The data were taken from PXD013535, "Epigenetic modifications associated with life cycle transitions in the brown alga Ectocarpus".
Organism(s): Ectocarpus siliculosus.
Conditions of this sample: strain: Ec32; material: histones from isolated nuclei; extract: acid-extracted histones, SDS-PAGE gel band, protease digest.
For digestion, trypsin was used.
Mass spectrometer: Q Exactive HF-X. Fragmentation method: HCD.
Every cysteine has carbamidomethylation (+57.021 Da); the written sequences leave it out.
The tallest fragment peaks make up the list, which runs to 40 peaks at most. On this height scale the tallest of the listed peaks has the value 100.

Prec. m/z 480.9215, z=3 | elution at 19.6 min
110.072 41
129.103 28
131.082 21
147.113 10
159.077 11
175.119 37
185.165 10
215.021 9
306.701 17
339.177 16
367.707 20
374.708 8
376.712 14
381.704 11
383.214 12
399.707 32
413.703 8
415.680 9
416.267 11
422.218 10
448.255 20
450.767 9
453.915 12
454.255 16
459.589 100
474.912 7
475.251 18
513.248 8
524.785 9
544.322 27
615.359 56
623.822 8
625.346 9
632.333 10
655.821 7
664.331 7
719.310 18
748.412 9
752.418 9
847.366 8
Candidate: IGRNM[Oxidation]THAQLQR - almost certain, 99%
Monoisotopic mass: 1439.7416 Da | Matched intensity: 51% | Bond coverage: 6 of 11 | Protein match: Uncharacterized protein (Esi_0220_0028, D8LIN1) | Residues whose order the peaks leave open: G2-T6, L10-Q11
Ions assigned:
imm H: 110.072
y(1): 175.119
y(6)^2+: 376.712
b(7)^2+: 413.703
y(3): 416.267
parent-64^3+: 459.589
parent-18^3+: 474.912
parent-17^3+: 475.251
b(9)^2+: 513.248
y(4): 544.322
y(5): 615.359
b(6)-64: 625.346
y(11)-17^2+: 655.821
y(11)^2+: 664.331
y(6): 752.418